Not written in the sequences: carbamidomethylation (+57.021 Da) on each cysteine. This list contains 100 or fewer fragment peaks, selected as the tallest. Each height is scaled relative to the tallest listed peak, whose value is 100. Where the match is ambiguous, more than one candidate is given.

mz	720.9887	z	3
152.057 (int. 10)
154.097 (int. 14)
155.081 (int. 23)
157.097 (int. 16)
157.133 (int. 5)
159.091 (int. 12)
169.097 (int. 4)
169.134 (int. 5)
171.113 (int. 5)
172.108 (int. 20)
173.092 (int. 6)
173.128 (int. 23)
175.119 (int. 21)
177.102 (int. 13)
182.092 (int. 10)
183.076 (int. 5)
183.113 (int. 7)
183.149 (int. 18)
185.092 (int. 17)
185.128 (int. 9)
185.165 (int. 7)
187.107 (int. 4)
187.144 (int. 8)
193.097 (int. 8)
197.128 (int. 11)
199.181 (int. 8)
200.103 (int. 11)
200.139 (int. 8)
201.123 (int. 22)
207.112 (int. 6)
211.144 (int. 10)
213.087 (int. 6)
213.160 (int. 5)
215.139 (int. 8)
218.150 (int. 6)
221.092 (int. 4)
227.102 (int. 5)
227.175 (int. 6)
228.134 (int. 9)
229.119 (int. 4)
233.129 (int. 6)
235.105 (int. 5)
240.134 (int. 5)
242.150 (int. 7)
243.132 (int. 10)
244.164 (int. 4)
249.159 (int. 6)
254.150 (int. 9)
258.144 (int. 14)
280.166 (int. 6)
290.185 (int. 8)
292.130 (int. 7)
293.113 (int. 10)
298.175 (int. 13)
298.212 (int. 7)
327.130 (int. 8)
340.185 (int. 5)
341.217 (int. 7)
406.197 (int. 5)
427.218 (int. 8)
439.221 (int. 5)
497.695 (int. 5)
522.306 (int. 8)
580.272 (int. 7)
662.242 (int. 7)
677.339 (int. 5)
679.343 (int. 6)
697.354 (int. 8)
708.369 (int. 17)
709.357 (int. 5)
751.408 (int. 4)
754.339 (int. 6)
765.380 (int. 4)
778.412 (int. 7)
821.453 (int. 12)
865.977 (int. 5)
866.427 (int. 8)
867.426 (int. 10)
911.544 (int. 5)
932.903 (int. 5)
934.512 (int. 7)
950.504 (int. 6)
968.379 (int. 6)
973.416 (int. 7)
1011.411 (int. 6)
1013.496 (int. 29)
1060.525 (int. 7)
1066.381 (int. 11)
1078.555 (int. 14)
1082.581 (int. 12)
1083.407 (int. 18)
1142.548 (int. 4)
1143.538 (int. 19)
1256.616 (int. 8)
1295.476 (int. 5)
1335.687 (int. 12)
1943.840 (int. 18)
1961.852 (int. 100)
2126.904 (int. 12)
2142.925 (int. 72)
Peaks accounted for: 172.108 (a2), 175.119 (y1), 182.092 (b2-H2O), 183.076 (b2-NH3), 200.103 (b2), 406.197 (int. EYL), 522.306 (y4), 708.369 (y6), 821.453 (y7), 932.903 (y15++), 950.504 (y8), 1066.381 (b9-NH3), 1078.555 (y9), 1083.407 (b9), 1943.840 (y16-H2O), 1961.852 (y16)
Potential peptides:
* QAPYENLNDQELGEYLAR, carrying a calcium ion in place of two protons (+37.947 Da) at an undetermined site | possible

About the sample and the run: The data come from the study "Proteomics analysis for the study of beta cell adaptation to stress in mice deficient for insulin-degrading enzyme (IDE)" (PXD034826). Taxon: Mus musculus. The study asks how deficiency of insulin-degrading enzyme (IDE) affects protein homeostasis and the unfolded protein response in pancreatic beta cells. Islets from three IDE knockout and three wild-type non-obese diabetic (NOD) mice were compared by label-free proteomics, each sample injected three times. Sample conditions: strain: NOD; material: pancreatic islets. The peptides come from proteins digested with trypsin. Mass spectrometer used: timsTOF. These are deconvoluted peaks, so an ion of higher charge, the precursor included, can appear at its 1+ m/z.